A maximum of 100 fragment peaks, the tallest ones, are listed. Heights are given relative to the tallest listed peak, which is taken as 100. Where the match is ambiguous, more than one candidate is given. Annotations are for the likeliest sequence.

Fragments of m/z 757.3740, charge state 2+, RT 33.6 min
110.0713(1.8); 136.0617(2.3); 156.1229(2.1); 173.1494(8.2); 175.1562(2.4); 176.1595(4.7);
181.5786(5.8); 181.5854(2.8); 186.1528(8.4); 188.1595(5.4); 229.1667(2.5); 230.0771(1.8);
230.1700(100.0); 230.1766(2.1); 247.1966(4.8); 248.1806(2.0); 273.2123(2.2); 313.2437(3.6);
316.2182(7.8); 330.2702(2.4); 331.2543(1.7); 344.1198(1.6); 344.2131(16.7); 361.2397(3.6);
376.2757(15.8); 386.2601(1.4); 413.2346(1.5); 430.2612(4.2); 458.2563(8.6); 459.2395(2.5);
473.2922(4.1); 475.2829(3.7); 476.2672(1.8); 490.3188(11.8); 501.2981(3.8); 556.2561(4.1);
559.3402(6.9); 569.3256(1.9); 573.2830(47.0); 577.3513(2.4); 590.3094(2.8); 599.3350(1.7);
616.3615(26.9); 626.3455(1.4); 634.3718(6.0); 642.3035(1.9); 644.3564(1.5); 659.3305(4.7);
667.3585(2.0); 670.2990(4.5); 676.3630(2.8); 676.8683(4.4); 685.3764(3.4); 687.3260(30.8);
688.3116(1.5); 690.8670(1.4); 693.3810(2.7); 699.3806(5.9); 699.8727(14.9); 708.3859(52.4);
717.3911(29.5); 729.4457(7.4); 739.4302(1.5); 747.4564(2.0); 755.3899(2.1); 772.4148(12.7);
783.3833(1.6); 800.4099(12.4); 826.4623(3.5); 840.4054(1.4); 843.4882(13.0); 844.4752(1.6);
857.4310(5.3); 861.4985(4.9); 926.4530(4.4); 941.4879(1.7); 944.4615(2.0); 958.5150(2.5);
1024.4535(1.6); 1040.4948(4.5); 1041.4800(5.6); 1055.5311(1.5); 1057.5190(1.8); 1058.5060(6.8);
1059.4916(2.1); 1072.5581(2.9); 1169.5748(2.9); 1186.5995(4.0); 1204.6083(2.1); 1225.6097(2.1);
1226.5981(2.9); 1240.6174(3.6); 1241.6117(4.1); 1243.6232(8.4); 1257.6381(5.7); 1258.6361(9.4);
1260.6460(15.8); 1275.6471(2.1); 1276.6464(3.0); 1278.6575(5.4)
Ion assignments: 376.2757 y1; 490.3188 y2; 344.2131 b1; 458.2563 b2; 573.2830 b3; 687.3260 b4; 800.4099 b5; 857.4310 b6; 473.2922 y2-NH3; 559.3402 y3-H3PO4; 616.3615 y4-H3PO4; 729.4457 y5-H3PO4; 843.4882 y6-H3PO4; 958.5150 y7-H3PO4; 1072.5581 y8-H3PO4; 556.2561 b3-NH3; 670.2990 b4-NH3; 783.3833 b5-NH3; 840.4054 b6-NH3; 926.4530 b7-H3PO4; 1040.4948 b8-H3PO4; 316.2182 a1; 430.2612 a2; 659.3305 a4; 772.4148 a5; 708.3859 precursor-H3PO4++; 230.0771 int. ND; 344.1198 int. NDN; 230.1700 cleaved tag
First choice: (tmt)-NNDNIGS(ph)NK(tmt)
Certainty: 0.99
Molecular formula: C53[13C]8H103N16[15N]2O24P
Calculated monoisotopic mass: 1512.7339 Da
Precursor error: -0.3 ppm
Matched intensity: 60%
Cleavages seen: 8 of 8
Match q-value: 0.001
Residues the ladder does not order: none

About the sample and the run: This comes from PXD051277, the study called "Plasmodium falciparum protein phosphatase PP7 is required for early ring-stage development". This one is from Plasmodium falciparum 3D7. Sample conditions: strain: 3D7 DiCre PP7-HA:loxP; material: schizonts (saponin-lysed parasite pellet); medium: RPMI 1640 with Albumax II in human erythrocytes; extract: SMOAC phosphopeptide enrichment, basic reversed-phase fractionation; tmt channels: vehicle (DMSO) vs rapamycin-induced PP7 disruption, 5 each; fraction: fraction 4. Digestion protease: trypsin. Which instrument and fragmentation? Orbitrap Eclipse and HCD.